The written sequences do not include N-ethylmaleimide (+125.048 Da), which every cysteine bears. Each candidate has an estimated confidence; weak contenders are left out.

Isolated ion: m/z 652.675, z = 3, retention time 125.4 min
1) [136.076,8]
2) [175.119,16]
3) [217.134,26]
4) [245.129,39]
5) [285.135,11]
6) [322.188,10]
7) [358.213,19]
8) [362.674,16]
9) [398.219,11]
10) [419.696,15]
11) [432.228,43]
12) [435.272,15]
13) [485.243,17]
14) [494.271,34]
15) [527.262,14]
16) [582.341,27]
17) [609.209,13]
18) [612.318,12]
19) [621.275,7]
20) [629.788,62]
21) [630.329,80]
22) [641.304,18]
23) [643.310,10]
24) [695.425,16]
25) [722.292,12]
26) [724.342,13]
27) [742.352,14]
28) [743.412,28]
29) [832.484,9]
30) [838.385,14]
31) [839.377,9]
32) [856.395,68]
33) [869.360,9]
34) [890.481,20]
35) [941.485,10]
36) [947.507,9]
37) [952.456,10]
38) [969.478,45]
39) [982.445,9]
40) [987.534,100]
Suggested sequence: HFIENTNLPFLPTPMGK - 0.99
PTMs: none | Chemical formula: C91H138N22O24S | Theoretical neutral mass: 1954.9975 Da | Bonds covered: 11 of 16 | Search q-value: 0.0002 | From protein: 2-hydroxyacyl-CoA lyase (Hacl, Q7K3B7) | Location: 225-241 | Species: Drosophila melanogaster
Fragment assignments: 432.23 y4, 630.33 y6, 743.41 y7, 890.48 y8, 987.53 y9, 494.27 y9²⁺, 285.14 b2, 398.22 b3, 527.26 b4, 641.30 b5, 742.35 b6, 856.40 b7, 969.48 b8, 485.24 b8²⁺, 612.32 y6-H2O, 724.34 b6-H2O, 362.67 b6-H2O²⁺, 838.39 b7-H2O, 419.70 b7-H2O²⁺, 952.46 b8-NH3, 941.49 a8, 217.13 PF-CO internal, 245.13 PF internal, 358.21 LPF internal
Probably co-isolated: CQDHLFLFR/2 at m/z 652.32, with 175.12 y1, 322.19 y2, 435.27 y3, 582.34 y4, 609.21 b4, 695.43 y5, 722.29 b5, 832.48 y6, 869.36 b6, 947.51 y7, 982.45 b7

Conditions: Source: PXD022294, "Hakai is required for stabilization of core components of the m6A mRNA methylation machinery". The sample originates from Drosophila melanogaster. Recorded for this sample: strain: S2R+; material: cells; silac mix: Hakai knockdown (heavy) vs lacZ control knockdown (light), forward. The protease here was trypsin. MS2 spectra: HCD, acquired on Q Exactive Plus.